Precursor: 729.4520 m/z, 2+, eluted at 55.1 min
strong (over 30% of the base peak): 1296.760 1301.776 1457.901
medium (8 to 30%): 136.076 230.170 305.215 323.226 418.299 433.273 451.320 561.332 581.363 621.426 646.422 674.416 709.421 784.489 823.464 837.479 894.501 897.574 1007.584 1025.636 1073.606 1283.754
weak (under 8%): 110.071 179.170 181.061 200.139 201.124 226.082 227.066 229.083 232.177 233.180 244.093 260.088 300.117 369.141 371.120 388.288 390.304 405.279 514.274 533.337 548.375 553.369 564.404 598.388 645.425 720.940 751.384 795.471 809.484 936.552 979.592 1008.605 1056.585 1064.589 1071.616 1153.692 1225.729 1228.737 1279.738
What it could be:
  [TMTpro]-QQLYGIK[TMTpro]: confident, 99%
Mass error: -0.3 ppm
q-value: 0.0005
Neutral mass: 1456.889 Da
Marked peaks: immonium Y (136.076), intact tag (305.215), a1 (405.279), b1 (433.273), y1 (451.320), a2 (533.337), b2 (561.332), y2 (564.404), y3 (621.426), a3 (646.422), b3 (674.416), precursor-NH3(2+) (720.940), y4 (784.489), a4 (809.484), b4 (837.479), b5 (894.501), y5 (897.574), a6 (979.592), b6 (1007.584), y6-NH3 (1008.605), y6 (1025.636), precursor (1457.901)

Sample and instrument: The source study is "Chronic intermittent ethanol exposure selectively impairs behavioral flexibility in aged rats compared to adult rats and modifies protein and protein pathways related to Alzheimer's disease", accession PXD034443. Material from Rattus norvegicus was analysed. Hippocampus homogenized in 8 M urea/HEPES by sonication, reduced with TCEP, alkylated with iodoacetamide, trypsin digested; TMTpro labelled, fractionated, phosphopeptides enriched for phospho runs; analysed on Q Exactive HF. Recorded for this sample: material: hippocampus; time: young adult (8 weeks old at start); tmt mix: ethanol gavage and water gavage rats; fraction: 13. Proteolytic enzyme: trypsin. The mass spectrometer used for acquisition was Q Exactive HF.